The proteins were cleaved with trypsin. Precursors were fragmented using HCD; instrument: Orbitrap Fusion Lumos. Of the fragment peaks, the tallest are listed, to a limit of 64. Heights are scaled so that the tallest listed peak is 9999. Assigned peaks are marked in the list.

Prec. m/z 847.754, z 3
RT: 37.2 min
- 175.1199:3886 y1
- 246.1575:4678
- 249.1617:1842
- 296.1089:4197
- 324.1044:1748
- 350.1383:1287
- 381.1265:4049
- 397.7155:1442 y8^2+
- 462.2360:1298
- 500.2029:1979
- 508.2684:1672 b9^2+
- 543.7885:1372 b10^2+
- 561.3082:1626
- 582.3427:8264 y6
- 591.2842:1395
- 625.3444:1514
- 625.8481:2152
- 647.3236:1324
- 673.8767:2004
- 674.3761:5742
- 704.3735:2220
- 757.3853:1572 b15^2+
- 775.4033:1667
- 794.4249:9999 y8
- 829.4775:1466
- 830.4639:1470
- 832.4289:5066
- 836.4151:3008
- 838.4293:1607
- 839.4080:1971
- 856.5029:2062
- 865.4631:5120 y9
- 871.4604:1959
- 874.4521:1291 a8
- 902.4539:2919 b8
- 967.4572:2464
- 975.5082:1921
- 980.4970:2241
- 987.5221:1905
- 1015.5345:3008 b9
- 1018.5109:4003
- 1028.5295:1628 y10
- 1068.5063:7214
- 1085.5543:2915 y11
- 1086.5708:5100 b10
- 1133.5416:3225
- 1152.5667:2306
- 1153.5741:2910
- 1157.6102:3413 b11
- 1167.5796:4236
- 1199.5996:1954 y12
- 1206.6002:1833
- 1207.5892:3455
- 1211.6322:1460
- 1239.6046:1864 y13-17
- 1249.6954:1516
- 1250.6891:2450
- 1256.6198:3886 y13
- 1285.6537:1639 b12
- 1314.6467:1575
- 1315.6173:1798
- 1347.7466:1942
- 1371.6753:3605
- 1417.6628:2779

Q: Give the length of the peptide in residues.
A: The peptide is 25 residues long.

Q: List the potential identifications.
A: VADREPSFLAAQGNGYAPDGPPGVR (confidence 99%)

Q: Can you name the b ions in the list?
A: b8, b9, b10, b11, b12 and b15.

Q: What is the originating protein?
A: Rho GTPase-activating protein 39 (ARHGAP39, Q9C0H5), residues 217 to 241.

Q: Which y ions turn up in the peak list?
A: y1, y6, y8, y9, y10, y11, y12 and y13.